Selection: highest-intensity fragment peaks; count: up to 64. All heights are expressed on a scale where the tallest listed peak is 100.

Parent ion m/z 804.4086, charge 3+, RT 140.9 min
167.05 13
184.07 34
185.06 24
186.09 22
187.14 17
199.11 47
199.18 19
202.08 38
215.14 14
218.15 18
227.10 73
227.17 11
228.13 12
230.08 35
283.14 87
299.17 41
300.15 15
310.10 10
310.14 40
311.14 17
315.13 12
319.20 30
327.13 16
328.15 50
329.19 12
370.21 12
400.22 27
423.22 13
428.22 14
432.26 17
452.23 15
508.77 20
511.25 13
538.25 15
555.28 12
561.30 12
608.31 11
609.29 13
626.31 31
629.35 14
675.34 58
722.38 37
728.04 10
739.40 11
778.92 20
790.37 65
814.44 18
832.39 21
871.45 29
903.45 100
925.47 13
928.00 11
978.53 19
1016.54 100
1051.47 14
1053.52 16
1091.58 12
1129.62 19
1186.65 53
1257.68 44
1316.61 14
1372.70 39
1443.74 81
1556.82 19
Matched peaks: 432.26: y3+ +REK, 561.30: y4+ +E, 675.34: y5+ +N, 790.37: y6+ +D, 903.45: y7+ +L, 452.23: y7++, 1016.54: y8+ +I, 508.77: y8++, 1129.62: y9+ +I, 1186.65: y10+ +G, 1257.68: y11+ +A, 629.35: y11++, 1372.70: y12+ +D, 1443.74: y13+ +A, 722.38: y13++, 1556.82: y14+ +I, 778.92: y14++, 814.44: y15++ +A, 871.45: y16++ +N, 928.00: y17++ +L, 978.53: y18++ +T, 1091.58: y20++ +PE, 230.08: b2+ +ND, 327.13: b3+ +P, 310.10: b3-NH3+, 202.08: a2+, 186.09: int. NA, 187.14: int. TL-CO, 199.11: int. PE-CO, 199.18: int. II-CO, 215.14: int. TL, 227.10: int. PE, 227.17: int. II, 228.13: int. LN, 299.17: int. LNA, 310.14: int. PET-H2O, 315.13: int. ADAG, 328.15: int. PET, 370.21: int. NAIA, 400.22: int. TLNA, 555.28: int. PETLN, 626.31: int. PETLNA
Matches:
- NDPETLNAIADAGIILDNEREK (almost certain)
Mods: none
Chemical formula: C101H167N29O39
Monoisotopic mass: 2410.1976 Da
Explained intensity: 76%
Backbone bonds with an ion: 18 of 21
Protein's organism: Caenorhabditis elegans
Order not fixed by the main ion series: N1-D2, R20-K22

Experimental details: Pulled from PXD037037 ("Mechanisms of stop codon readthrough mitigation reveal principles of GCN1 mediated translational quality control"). Species in the dataset: Caenorhabditis elegans and Homo sapiens. Protease for the digest: trypsin. Fragmentation by HCD; spectra measured on Q Exactive HF.